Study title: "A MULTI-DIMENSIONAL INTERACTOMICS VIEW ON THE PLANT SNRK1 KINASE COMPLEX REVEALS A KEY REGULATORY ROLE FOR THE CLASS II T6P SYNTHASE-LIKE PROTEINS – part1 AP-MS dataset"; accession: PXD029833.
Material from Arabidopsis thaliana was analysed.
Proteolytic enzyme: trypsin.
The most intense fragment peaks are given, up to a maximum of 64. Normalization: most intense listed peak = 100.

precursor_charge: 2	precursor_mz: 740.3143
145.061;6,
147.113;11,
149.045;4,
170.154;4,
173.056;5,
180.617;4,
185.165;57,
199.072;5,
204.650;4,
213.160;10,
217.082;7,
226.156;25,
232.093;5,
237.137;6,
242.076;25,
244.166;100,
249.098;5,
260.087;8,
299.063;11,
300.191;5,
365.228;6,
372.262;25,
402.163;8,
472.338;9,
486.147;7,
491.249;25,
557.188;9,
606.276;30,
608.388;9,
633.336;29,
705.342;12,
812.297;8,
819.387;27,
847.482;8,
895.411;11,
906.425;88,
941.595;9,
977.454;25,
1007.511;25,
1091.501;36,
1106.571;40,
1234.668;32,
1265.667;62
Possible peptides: {"DGSENASNVDSEQK": "99%"}
Modified residues: none; Precursor error: +1.3 ppm; Intensity explained: 38%; Observed mass: 1478.614 Da
Annotation:
y8 906.425
y10 1091.501
y5 606.276
y7 819.387
y9 977.454
y4 491.249
b3-H2O 242.076
y6 705.342
y1 147.113
b6-NH3 557.188
int. SENA 402.163
b3 260.087
b5-NH3 486.147
a2 145.061
a3 232.093
b2 173.056
Probably co-isolated: LVSGEQQQHVKPK, 2+, precursor 739.41. Ions: b2 213.160, y2 244.166, b3 300.191, y3 372.262, y5 608.388, b10 1106.571, y11 1265.667